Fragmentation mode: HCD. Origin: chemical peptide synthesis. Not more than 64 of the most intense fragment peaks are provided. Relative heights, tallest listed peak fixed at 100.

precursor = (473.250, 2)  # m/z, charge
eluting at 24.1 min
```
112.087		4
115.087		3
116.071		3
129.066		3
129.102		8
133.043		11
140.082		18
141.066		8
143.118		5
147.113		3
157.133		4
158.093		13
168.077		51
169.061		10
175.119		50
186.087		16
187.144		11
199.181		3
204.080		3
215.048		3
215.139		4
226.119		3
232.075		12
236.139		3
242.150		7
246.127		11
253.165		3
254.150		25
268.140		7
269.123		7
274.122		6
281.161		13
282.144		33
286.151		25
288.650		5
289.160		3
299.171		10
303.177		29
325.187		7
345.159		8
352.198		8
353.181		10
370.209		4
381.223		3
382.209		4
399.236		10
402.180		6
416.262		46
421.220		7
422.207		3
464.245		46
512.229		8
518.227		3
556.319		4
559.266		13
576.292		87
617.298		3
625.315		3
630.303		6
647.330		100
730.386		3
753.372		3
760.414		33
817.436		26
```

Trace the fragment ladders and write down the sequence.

In neutral form, the 2+ precursor at m/z 473.250 has a mass of 944.485 Da.

The y ions, taken from the C-terminus, build up from water plus a proton (19.018):
y1 175.119: +156.101 = R
y2 303.177: +128.058 = Q
y3 416.262: +113.085 = L/I
y4 576.292: +160.030 = C(+57.02)
y5 647.330: +71.038 = A
y6 760.414: +113.084 = L/I
y7 817.436: +57.022 = G
Delta (MH+ - last y): 128.06 = Q

b series, reading in from the N-terminus, initial value a proton (1.007):
b2 186.087: +185.080 = a gap that fits A + N, or G + Q (order open)
b3 299.171: +113.084 = L/I
b4 370.209: +71.038 = A

For the matched peptide, QGLAC[Carbamidomethyl]LQR, the calculated mass is 944.486 Da. The ladders do not distinguish L from I.

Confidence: confident
Fragment annotation:
  112.087 R-NH3 immonium
  133.043 C(cam) immonium
  158.093 a2
  168.077 b2-H2O
  169.061 b2-NH3
  175.119 y1
  186.087 b2
  204.080 int AC[Carbamidomethyl]-CO
  232.075 int AC[Carbamidomethyl]
  242.150 int LQ
  246.127 int C[Carbamidomethyl]L-CO
  274.122 int C[Carbamidomethyl]L
  281.161 b3-H2O
  282.144 b3-NH3
  286.151 y2-NH3
  288.650 y4++
  299.171 b3
  303.177 y2
  345.159 int LAC[Carbamidomethyl]
  352.198 b4-H2O
  353.181 b4-NH3
  370.209 b4
  399.236 y3-NH3
  402.180 int C[Carbamidomethyl]LQ
  416.262 y3
  464.245 precursor-H2O++
  512.229 b5-H2O
  559.266 y4-NH3
  576.292 y4
  625.315 b6-H2O
  630.303 y5-NH3
  647.330 y5
  753.372 b7-H2O
  760.414 y6
  817.436 y7